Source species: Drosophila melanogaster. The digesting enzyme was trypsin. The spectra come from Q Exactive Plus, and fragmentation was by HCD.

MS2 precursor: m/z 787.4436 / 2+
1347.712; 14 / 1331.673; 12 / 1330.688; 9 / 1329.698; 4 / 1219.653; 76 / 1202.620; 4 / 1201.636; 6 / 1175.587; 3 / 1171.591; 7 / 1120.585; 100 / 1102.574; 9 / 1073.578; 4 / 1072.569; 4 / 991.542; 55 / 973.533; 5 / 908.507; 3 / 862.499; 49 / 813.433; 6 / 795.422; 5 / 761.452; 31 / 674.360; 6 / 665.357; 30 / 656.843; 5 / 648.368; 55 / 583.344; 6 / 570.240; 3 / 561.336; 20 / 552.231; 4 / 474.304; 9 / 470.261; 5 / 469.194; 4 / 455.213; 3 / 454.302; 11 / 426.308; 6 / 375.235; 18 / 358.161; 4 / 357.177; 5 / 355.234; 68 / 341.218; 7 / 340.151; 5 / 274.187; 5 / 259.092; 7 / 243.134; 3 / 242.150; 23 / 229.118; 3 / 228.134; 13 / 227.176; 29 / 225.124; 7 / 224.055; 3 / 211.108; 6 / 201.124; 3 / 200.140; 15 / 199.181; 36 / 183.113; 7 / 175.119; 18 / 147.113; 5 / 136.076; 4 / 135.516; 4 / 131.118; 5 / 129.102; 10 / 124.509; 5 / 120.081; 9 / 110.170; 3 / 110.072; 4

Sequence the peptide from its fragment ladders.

The precursor ion at m/z 787.4436 carries charge 2+, so its neutral mass is 1572.873 Da.

For the y series, read from the C-terminus and start from water plus a proton (19.018):
y1 175.119: +156.101 = R
y2 274.187: +99.068 = V
y3 375.235: +101.048 = T
y4 474.304: +99.069 = V
y5 561.336: +87.032 = S
y6 648.368: +87.032 = S
y7 761.452: +113.084 = L/I
y8 862.499: +101.047 = T
y9 991.542: +129.043 = E
y10 1120.585: +129.043 = E
y11 1219.653: +99.068 = V
y12 1347.712: +128.059 = Q
From the last y ion to the intact peptide (MH+): 226.17 = maybe L/I + L/I

b ions, from the N-terminus, starting at a proton (1.007):
b2 227.176: +226.169 = maybe L/I + L/I
b3 355.234: +128.058 = Q
b4 454.302: +99.068 = V
b5 583.344: +129.042 = E
b7 813.433: +230.089 = a gap that could be E + T, or M + V

Sequence with mass gaps: [gap 226.169]QVEETLSSVTVR. L stands for leucine or isoleucine, which have the same mass.

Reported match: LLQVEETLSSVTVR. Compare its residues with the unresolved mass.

LL weighs 226.168, for the gap of 226.169.
The whole peptide comes to 1572.872 Da, against 1572.873 measured.

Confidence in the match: 0.99
Identified fragments: y10 = 1120.585; y11 = 1219.653; b3 = 355.234; y9 = 991.542; y6 = 648.368; y8 = 862.499; a2 = 199.181; y7 = 761.452; y12-H2O²⁺ = 665.357; b2 = 227.176; int(LQ) = 242.150; y5 = 561.336; y3 = 375.235; y1 = 175.119; int(QV-CO) = 200.140; y12 = 1347.712; int(QV) = 228.134; b4 = 454.302; y12-NH3 = 1330.688; y10-H2O = 1102.574; y4 = 474.304; int(LQV) = 341.218; int(LS-H2O) = 183.113; int(EE) = 259.092; b7 = 813.433; a4 = 426.308; y11-H2O = 1201.636; int(VE-H2O) = 211.108; y12²⁺ = 674.360; b5 = 583.344; int(VEE-H2O) = 340.151; int(QVE) = 357.177; y2 = 274.187; int(LQVE) = 470.261; y9-H2O = 973.533; b7-H2O = 795.422; y12-H2O = 1329.698; int(VEE) = 358.161; y11-NH3 = 1202.620; int(VE) = 229.118; int(LS) = 201.124; b8-H2O = 908.507